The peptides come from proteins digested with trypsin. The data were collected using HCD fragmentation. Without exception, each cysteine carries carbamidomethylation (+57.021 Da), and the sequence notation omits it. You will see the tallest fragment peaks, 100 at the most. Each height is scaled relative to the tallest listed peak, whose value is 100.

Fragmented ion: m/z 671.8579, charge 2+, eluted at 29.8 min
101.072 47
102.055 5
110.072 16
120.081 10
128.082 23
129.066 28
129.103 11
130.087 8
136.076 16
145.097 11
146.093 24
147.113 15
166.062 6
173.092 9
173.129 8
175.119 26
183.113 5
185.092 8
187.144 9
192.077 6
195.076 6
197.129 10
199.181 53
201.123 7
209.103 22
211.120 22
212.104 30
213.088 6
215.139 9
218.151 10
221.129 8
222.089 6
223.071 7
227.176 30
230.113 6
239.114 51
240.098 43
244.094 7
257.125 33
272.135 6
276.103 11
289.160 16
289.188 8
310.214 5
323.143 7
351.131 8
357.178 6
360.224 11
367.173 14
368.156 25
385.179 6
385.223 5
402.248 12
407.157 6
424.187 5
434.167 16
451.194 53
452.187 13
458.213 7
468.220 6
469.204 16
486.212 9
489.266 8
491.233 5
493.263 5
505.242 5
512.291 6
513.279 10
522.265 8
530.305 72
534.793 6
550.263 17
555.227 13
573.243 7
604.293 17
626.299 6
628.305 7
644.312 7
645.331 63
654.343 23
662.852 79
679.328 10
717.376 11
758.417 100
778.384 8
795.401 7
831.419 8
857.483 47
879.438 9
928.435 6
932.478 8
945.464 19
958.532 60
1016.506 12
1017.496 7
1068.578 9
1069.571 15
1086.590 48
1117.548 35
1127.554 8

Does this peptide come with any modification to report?
No reportable modification.

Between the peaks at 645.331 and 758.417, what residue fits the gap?
The distance between the peaks is 113.086, which fits the residue mass of leucine or isoleucine (L/I), 113.084.

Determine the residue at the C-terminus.
That is arginine (R).

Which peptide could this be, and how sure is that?
QQQTVIDQLNR
Reliability: 99%

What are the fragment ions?
758.417  y6
662.852  parent-H2O^2
530.305  y4
645.331  y5
958.532  y8
239.114  b2-H2O
1086.590  y9
101.072  a1
857.483  y7
240.098  b2-NH3
257.125  b2
212.104  internal-QT-H2O
175.119  y1
368.156  b3-NH3
469.204  b4-NH3
289.160  y2
1069.571  y9-NH3
367.173  b3-H2O
402.248  y3
513.279  y4-NH3
1068.578  y9-H2O
173.129  internal-TV-CO
628.305  y5-NH3
201.123  internal-TV
244.094  internal-DQ
795.401  b7-H2O
468.220  b4-H2O
272.135  y2-NH3
512.291  y4-H2O
385.179  b3
230.113  internal-QT
357.178  internal-IDQ
534.793  y9-H2O^2
183.113  internal-TV-H2O
385.223  y3-NH3

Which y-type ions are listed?
y1, y2, y3, y4, y5, y6, y7, y8 and y9.

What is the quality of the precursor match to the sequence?
A theoretical m/z of 671.8573 puts the error at +0.9 ppm.

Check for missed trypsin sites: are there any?
No missed sites.